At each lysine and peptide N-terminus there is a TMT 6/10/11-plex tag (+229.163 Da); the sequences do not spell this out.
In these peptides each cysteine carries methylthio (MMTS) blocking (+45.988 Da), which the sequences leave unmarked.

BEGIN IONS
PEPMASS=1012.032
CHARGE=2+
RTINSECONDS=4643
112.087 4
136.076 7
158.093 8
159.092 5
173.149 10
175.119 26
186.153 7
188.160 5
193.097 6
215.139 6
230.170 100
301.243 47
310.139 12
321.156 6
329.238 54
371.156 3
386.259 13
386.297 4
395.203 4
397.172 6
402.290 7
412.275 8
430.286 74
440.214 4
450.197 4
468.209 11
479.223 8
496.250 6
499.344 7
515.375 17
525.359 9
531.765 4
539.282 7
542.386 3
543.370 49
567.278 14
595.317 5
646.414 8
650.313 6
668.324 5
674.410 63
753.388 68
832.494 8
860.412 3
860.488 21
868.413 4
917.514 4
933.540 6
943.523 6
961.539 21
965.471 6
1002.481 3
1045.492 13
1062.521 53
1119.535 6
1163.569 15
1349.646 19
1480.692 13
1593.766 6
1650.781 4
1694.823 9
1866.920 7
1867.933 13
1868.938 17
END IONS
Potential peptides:
* VTIMWTPPDSAVTGYR, 0.99
Molecular formula: C89[13C]4H144N21[15N]O26S
Theoretical neutral mass: 2022.0447 Da
Cleavages seen: 13 of 15
Organism: Oryctolagus cuniculus
Order taken from the database: S10-A11, G14-Y15
Matched peaks: 230.170 -> intact tag, 430.286 -> b2, 753.388 -> y7, 674.410 -> b4, 329.238 -> b1, 1062.521 -> y10, 543.370 -> b3, 301.243 -> a1, 175.119 -> y1, 860.488 -> b5, 961.539 -> b6, 1349.646 -> y12, 515.375 -> a3, 1163.569 -> y11, 567.278 -> internal-PPDSAV, 1045.492 -> y10-NH3, 1480.692 -> y13, 310.139 -> internal-PPD, 468.209 -> internal-PPDSA, 1694.823 -> y15, 525.359 -> b3-H2O, 646.414 -> a4, 158.093 -> y1-NH3, 479.223 -> y4-NH3, 412.275 -> b2-H2O, 832.494 -> a5, 136.076 -> Imm-Y, 402.290 -> a2, 496.250 -> y4, 965.471 -> y9, 397.172 -> internal-PPDS, 943.523 -> b6-H2O, 321.156 -> y2-NH3, 215.139 -> internal-TI, 1593.766 -> y14, 933.540 -> a6, 159.092 -> Imm-W, 595.317 -> y5, 868.413 -> y8, 395.203 -> y3, 112.087 -> Imm-R-NH3, 531.765 -> y10++, 371.156 -> internal-PDSA

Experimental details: The sample material stems from Oryctolagus cuniculus. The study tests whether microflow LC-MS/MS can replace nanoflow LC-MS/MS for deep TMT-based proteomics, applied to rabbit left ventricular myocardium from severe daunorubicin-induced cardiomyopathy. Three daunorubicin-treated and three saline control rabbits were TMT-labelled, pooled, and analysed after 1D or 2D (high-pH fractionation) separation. LV myocardium lysed in SDC/urea, TCEP/MMTS, acetone precipitation, Lys-C/trypsin digestion, TMT 10-plex labelling and pooling, high-pH reversed-phase fractionation, microflow (HALO C18, 1 mm) or nanoflow LC on Q Exactive Plus, positive mode MS2. Proteolytic enzyme: trypsin. Fragmentation: HCD.